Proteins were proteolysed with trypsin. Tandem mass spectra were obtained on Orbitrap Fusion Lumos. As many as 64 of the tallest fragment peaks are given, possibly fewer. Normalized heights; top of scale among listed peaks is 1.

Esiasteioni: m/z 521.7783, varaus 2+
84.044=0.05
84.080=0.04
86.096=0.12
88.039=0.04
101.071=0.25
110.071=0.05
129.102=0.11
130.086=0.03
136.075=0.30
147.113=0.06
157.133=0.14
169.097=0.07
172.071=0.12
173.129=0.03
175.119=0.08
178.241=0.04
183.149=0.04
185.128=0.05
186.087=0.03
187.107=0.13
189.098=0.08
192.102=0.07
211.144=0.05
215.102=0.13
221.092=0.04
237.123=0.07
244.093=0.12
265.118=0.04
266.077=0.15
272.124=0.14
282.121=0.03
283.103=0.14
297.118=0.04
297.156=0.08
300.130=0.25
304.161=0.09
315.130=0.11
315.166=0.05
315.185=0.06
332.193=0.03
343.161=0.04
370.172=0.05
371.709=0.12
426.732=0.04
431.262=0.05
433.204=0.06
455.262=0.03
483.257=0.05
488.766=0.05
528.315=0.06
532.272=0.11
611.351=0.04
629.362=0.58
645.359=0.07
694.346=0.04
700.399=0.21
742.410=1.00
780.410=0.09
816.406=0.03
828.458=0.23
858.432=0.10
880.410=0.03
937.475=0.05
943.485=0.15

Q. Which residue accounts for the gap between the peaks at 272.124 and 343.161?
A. The distance between the peaks is 71.037, which fits the residue mass of alanine (A), 71.037.

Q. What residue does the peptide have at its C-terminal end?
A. Lysine (K)

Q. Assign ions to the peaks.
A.
ion	m/z
y1 +K	147.113
y4 +GNI	431.262
y6 +PT	629.362
y6++	315.185
y7 +A	700.399
y9 +GA	828.458
y10 +D	943.485
b2 +VD	215.102
b3 +G	272.124
b4 +A	343.161
y1-H2O	129.102
y1-NH3	130.086
y6-H2O	611.351
a2	187.107
a4	315.166
internal-DGA	244.093
internal-GAAP	297.156
internal-DGAA	315.130
internal-PTGN	370.172
internal-PTGNI	483.257
K-NH3 immonium	84.080
L/I immonium	86.096
D immonium	88.039

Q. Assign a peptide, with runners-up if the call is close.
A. VDGAAPTGNIK (confidence 99%)
Probable second peptide in the scan: NGQPIVEER, 2+, precursor 521.27. Ions: b2 172.071, y1 175.119, b3 300.130, y2 304.161, y3 433.204, y4 532.272, y5 645.359, y6 742.410